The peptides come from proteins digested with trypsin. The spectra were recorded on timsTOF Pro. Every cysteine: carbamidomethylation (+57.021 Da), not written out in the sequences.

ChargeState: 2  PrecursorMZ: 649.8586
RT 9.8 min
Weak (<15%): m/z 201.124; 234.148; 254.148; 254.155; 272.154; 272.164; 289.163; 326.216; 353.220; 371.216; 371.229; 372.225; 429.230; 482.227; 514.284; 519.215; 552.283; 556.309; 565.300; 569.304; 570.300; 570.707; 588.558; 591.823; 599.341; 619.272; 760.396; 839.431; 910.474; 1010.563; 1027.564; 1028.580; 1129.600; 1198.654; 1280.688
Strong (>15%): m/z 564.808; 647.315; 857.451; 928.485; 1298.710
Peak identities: [(289.163, "y(2) +NR"), (519.215, "y(4) +DD"), (647.315, "y(5) +K"), (760.396, "y(6) +L"), (857.451, "y(7) +P"), (429.230, "y(7) 2+"), (928.485, "y(8) +A"), (1027.564, "y(9) +V"), (514.284, "y(9) 2+"), (564.808, "y(10) 2+ +T"), (272.164, "b(3) +VAT"), (371.229, "b(4) +V"), (1010.563, "b(10)"), (839.431, "y(7)-H2O"), (910.474, "y(8)-H2O"), (591.823, "y(11)-NH3 2+"), (254.148, "b(3)-H2O"), (353.220, "b(4)-H2O"), (1298.710, "prec"), (201.124, "internal TV")]
Sequences that fit:
#1 VATVAPLKDDNR - firm
Chemical formula: C55H95N17O19
Calculated monoisotopic mass: 1297.6990 Da
Intensity explained: 80%
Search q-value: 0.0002
Precursor neutral mass: 1297.703 Da
Residues whose order the peaks leave open: V1-A2, N11-R12